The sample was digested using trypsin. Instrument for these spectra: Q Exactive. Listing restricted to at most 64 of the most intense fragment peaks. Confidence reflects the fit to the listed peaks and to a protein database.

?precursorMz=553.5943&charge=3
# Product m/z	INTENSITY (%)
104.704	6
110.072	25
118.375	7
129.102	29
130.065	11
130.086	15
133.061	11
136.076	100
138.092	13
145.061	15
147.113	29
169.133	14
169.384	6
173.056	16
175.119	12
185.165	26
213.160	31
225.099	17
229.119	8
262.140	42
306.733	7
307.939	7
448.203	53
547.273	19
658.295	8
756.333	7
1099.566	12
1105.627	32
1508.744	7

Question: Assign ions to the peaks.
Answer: 147.113: y1 +K, 262.140: y2 +D, 448.203: y4 +GE, 547.273: y5 +V, 1099.566: y10, 173.056: b2 +DG, 756.333: b7, 129.102: y1-H2O, 130.086: y1-NH3, 145.061: a2, 185.165: int(VL-CO), 213.160: int(VL), 225.099: int(SH), 229.119: int(LD), 110.072: imm H, 136.076: imm Y

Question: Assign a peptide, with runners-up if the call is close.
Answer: DGYSHPVLDQVGEDK
Estimated confidence: 0.99
Other candidates: none

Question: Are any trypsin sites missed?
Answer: Zero missed sites.